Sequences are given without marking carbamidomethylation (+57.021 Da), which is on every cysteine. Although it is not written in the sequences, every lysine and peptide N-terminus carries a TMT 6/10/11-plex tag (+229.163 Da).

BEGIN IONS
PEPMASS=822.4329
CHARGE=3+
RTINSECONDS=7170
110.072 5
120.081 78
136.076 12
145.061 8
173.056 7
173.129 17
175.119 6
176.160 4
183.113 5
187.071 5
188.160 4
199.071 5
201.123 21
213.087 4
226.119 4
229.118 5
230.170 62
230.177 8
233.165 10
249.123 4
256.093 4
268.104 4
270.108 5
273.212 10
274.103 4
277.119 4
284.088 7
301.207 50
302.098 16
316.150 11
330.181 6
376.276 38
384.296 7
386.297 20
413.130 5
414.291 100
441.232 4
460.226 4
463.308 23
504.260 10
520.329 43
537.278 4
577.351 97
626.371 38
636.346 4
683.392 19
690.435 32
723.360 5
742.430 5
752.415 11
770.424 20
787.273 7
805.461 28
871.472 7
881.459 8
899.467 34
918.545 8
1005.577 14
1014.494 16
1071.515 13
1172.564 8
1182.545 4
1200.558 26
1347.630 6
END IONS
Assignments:
| m/z | ion |
|---|---|
| 120.081 | Imm-F |
| 145.061 | GS internal |
| 173.056 | DG internal |
| 173.129 | LS-CO internal |
| 183.113 | LS-H2O internal |
| 187.071 | GE internal |
| 201.123 | LS internal |
| 213.087 | PD internal |
| 229.118 | LD internal |
| 230.170 | whole tag |
| 249.123 | EF-CO internal |
| 256.093 | GSE-H2O internal |
| 270.108 | PDG internal |
| 273.212 | a1 |
| 274.103 | GSE internal |
| 277.119 | EF internal |
| 284.088 | EN[Deamidated]G-H2O internal |
| 301.207 | b1 |
| 302.098 | EN[Deamidated]G internal |
| 316.150 | SLD internal |
| 376.276 | y1 |
| 386.297 | a2 |
| 414.291 | b2 |
| 463.308 | y2 |
| 520.329 | y3 |
| 577.351 | y4 |
| 626.371 | b4 |
| 683.392 | b5 |
| 690.435 | y5 |
| 742.430 | a6 |
| 752.415 | b6-H2O |
| 770.424 | b6 |
| 805.461 | y6 |
| 871.472 | a7 |
| 881.459 | b7-H2O |
| 899.467 | b7 |
| 918.545 | y7 |
| 1005.577 | y8 |
| 1014.494 | b8 |
| 1071.515 | b9 |
| 1172.564 | a10 |
| 1182.545 | b10-H2O |
| 1200.558 | b10 |
| 1347.630 | b11 |
Putative peptide: AIPDGSEN[Deamidated]GEFLSLDLGGSK
ID confidence: high
Mods: deamidation on N8; Calculated mass: 2464.2739 Da; Matched intensity: 89%; Backbone bonds with an ion: 18 of 19; Protein match: Hexokinase HKDC1 (HKDC1, Q2TB90); Taxon: Homo sapiens; Order not fixed by the main ion series: P3-D4

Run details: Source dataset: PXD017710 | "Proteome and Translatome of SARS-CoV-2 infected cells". Species of origin: Homo sapiens. Sample conditions: run type: fraction series; material: cells; fraction: 3. Enzyme used for proteolysis: trypsin. Data were collected with HCD fragmentation on Q Exactive HF.